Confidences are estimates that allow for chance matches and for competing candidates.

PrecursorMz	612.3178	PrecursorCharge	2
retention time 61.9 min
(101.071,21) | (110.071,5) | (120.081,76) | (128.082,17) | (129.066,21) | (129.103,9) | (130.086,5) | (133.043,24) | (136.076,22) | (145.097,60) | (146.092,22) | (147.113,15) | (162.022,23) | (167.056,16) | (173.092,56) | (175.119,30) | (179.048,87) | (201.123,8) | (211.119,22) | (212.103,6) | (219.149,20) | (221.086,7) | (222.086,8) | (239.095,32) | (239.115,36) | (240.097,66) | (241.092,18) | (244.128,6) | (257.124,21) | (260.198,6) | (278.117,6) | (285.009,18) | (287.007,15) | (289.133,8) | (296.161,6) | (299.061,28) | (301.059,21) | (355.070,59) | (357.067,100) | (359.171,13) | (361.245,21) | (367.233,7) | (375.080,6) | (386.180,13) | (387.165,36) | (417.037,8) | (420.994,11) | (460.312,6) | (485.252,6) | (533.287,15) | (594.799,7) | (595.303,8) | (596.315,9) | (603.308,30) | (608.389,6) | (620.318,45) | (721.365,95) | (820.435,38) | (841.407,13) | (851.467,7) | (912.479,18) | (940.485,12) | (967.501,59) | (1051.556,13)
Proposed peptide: QQFVTSGGLMR, 0.99
Modified residues: none | Chemical formula: C52H86N16O16S | Calculated mass: 1222.6128 Da | Precursor error: +6.7 ppm | Share of listed intensity explained: 39% | Protein match: Uncharacterized protein (CHLRE_12g522150v5, A0A2K3D452) | Residues whose order the peaks leave open: G7-M10
Assignments: a1+ at 101.071, immonium F at 120.081, y1+ at 175.119, b2-H2O+ at 239.115, b2-NH3+ at 240.097, b2+ at 257.124, y2-NH3+ at 289.133, b3-H2O+ at 386.180, b3-NH3+ at 387.165, b4-H2O+ at 485.252, y5+ at 533.287, precursor-H2O++ at 603.308, y6+ at 620.318, y7+ at 721.365, y8+ at 820.435, y9+ at 967.501

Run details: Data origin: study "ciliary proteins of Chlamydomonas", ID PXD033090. The analysed material came from Chlamydomonas reinhardtii. Proteins were digested with trypsin. Instrument and fragmentation method: Q Exactive HF, HCD.